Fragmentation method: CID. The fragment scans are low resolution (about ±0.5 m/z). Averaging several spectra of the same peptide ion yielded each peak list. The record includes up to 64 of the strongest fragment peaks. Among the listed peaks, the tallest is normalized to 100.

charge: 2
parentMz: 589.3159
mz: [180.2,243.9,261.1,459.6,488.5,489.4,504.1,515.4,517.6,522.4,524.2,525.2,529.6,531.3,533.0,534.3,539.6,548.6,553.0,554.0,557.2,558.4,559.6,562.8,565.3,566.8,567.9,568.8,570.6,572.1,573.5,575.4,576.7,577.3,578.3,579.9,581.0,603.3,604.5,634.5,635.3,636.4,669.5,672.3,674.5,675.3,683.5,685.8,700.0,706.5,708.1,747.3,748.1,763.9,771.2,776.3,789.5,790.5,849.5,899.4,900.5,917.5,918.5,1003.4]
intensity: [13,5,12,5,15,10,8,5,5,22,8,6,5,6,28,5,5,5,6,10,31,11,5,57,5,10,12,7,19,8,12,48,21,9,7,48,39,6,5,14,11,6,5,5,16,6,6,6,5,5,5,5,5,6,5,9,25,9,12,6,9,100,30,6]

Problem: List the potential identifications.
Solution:
  IM[+15.9949]QDVSSLIR, 99%

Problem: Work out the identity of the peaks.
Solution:
261.1	b2
488.5	y4
533.0	y9^2+
575.4	y5
579.9	precursor-H2O^2+
603.3	b5
672.3	b6-H2O
674.5	y6
789.5	y7
790.5	y7 isotope
900.5	y8-NH3
917.5	y8
918.5	y8 isotope

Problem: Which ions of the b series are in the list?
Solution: b2 and b5.

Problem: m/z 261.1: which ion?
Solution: The peak at m/z 261.1 is b2: the first 2 residues (IM), charge 1+.

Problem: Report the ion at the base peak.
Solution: The peak at m/z 917.5 belongs to y8, i.e. the last 8 residues (QDVSSLIR), charge 1+.